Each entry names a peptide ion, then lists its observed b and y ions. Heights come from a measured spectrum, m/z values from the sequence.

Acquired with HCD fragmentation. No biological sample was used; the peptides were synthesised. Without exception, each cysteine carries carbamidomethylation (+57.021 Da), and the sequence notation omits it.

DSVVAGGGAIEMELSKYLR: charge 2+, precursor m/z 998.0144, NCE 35
175.1190	140	y1
203.0663	220	b2
288.2030	85	y2
302.1347	999	b3
401.2031	479	b4
451.2664	174	y3
472.2402	97	b5
529.2617	30	b6
579.3613	100	y4
584.8052	23	y9++
586.2831	18	b7
641.3472	53	y10++
643.3046	72	b8
666.3933	199	y5
676.8658	29	y11++
705.3765	51	y12++
714.3417	88	b9
733.8872	74	y13++
762.3979	173	y14++
779.4774	176	y6
797.9165	211	y15++
827.4258	16	b10
847.4507	140	y16++
896.9849	16	y17++
908.5200	143	y7
940.5009	15	y18++
956.4683	11	b11
1039.5604	219	y8
1168.6030	297	y9
1281.6871	153	y10
1352.7242	54	y11
1409.7457	66	y12
1466.7672	66	y13
1523.7887	147	y14
1594.8258	70	y15
1693.8942	5	y16

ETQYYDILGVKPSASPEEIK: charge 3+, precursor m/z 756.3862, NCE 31
147.1128	177	y1
231.0975	85	b2
260.1969	240	y2
308.1711	6	y5++
359.1561	94	b3
389.2395	55	y3
479.2480	126	y9++
518.2820	15	y4
522.2195	30	b4
543.2955	190	y10++
592.8297	7	y11++
615.3348	231	y5
621.3405	146	y12++
677.8824	241	y13++
702.3668	89	y6
734.4245	173	y14++
773.4039	56	y7
791.9380	335	y15++
800.3098	9	b6
860.4360	79	y8
873.4696	476	y16++
955.0013	333	y17++
957.4888	999	y9
1019.0306	63	y18++
1069.5544	6	y19++
1083.4993	5	b9
1085.5837	233	y10
1184.6521	45	y11
1241.6736	198	y12
1354.7577	73	y13
1467.8417	12	y14
1582.8687	14	y15

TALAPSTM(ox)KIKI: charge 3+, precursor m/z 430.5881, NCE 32
132.1019	69	y1
173.0921	596	b2
260.1969	212	y2
286.1761	122	b3
357.2133	34	b4
373.2809	29	y3
375.2331	11	y6++
418.7491	52	y7++
467.2755	999	y8++
501.3759	54	y4
502.7941	178	y9++
648.4113	51	y5
749.4590	97	y6
836.4910	224	y7
933.5438	246	y8
1004.5809	29	y9

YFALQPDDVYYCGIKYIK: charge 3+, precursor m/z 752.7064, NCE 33
147.1128	501	y1
260.1969	255	y2
311.1390	999	b2
382.1761	886	b3
423.2602	178	y3
495.2602	80	b4
522.7809	53	y8++
551.3552	237	y4
604.3126	62	y9++
711.3603	98	y11++
720.3715	99	b6
721.4607	75	y6
817.4001	932	y13++
881.4913	363	y7
973.4901	351	y16++
1044.5547	503	y8
1207.6180	420	y9
1306.6864	82	y10
1633.7931	195	y13

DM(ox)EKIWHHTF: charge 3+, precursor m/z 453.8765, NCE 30
166.0863	999	y1
263.0696	367	b2
267.1339	745	y2
271.1295	90	y4++
364.1692	162	y5++
392.1122	249	b3
404.1928	596	y3
410.1889	37	b6++
420.7112	193	y6++
478.7184	47	b7++
484.7587	200	y7++
520.2072	143	b4
541.2518	639	y4
547.2478	165	b8++
549.2800	680	y8++
597.7717	171	b9++
622.7977	125	y9++
633.2913	216	b5
727.3311	316	y5
819.3705	34	b6
840.4152	131	y6
956.4294	203	b7

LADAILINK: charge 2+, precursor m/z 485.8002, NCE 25
147.1128	190	y1
185.1284	652	b2
244.1656	73	y4++
261.1557	198	y2
300.1554	343	b3
371.1925	355	b4
374.2398	82	y3
487.3239	269	y4
600.4079	215	y5
671.4450	93	y6
786.4720	999	y7
857.5091	302	y8

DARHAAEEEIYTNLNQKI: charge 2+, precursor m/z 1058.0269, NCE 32
260.1969	999	y2
343.1725	496	b3
388.2554	285	y3
480.2314	197	b4
502.2984	589	y4
505.2203	676	b9++
551.2685	257	b5
561.7623	630	b10++
615.3824	192	y5
622.3056	282	b6
643.2940	356	b11++
693.8179	285	b12++
729.4254	209	y6
750.8393	570	b13++
751.3482	759	b7
807.3813	566	b14++
830.4730	225	y7
864.4028	256	b15++
880.3907	350	b8
928.4321	350	b16++
992.4796	266	b17++
993.5364	390	y8
1000.5134	251	y17++
1009.4333	832	b9
1122.5175	854	b10
1285.5808	395	b11
1386.6284	209	b12

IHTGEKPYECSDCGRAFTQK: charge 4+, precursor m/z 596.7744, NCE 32
147.1128	215	y1
251.1503	999	b2
275.1714	46	y2
352.1979	96	b3
376.2191	40	y3
484.2426	234	y8++
523.2875	45	y4
538.2620	39	b5
573.5802	185	y14+++
585.2720	39	y10++
594.3246	26	y5
616.2786	101	y15+++
665.2874	248	y11++
670.2928	24	b17+++
678.2999	161	y17+++
703.9754	95	b18+++
709.3063	101	b12++
711.9825	944	y18+++
729.8087	228	y12++
746.6616	27	b19+++
757.6688	68	y19+++
807.4471	20	y7
811.3403	211	y13++
859.8667	930	y14++
923.9142	69	y15++
931.4014	20	b16++
967.4778	60	y8
1016.9462	54	y17++
1082.5048	31	y9
1169.5367	29	y10
1329.5674	34	y11

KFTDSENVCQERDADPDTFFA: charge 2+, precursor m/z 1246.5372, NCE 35
237.1234	999	y2
276.1707	993	b2
377.2183	502	b3
492.2453	873	b4
579.2773	199	b5
697.3192	437	y6
708.3199	293	b6
805.3492	446	b13++
822.3629	324	b7
898.3812	707	b15++
921.4312	303	b8
1154.5112	140	y10

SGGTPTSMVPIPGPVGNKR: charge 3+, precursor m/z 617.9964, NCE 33
145.0608	99	b2
175.1190	121	y1
202.0822	174	b3
303.1299	143	b4
335.7034	245	y6++
364.2141	139	y7++
412.7405	791	y8++
474.2783	113	y4
517.8089	69	y10++
567.3431	23	y11++
573.3467	37	y5
670.3995	149	y6
676.3794	59	y13++
719.3029	45	b8
726.9032	17	y14++
727.4210	237	y7
775.4296	142	y15++
818.3713	75	b9
824.4737	999	y8
937.5578	39	y9
1034.6106	674	y10
1125.5609	93	b12
1133.6790	21	y11

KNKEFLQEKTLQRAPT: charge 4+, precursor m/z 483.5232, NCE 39
120.0655	44	y1
186.1237	35	b3++
217.1183	800	y2
243.1452	404	b2
250.6450	21	b4++
288.1554	90	y3
324.1792	42	b5++
343.2032	64	y6++
371.2401	93	b3
380.7213	45	b6++
444.2565	486	y4
444.7505	17	b7++
457.7745	145	y8++
500.2827	149	b4
509.2718	54	b8++
522.2958	79	y9++
548.6458	40	b13+++
572.3151	999	y5
572.3248	999	b14+++
573.3193	314	b9++
586.3251	102	y10++
642.8671	77	y11++
647.3511	104	b5
685.3992	745	y6
716.4014	48	y12++
744.4145	37	b12++
760.4352	45	b6
780.9227	43	y13++
786.4468	866	y7
888.4938	23	b7
914.5418	246	y8
1017.5364	26	b8
1043.5844	148	y9
1171.6429	40	y10

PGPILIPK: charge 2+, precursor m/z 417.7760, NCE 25
147.1128	402	y1
155.0815	368	b2
244.1656	999	y2
340.7389	787	y6++
357.2496	136	y3
365.2183	165	b4
470.3337	68	y4
478.3024	432	b5
583.4178	76	y5
591.3865	439	b6
680.4705	412	y6
688.4392	65	b7
737.4920	648	y7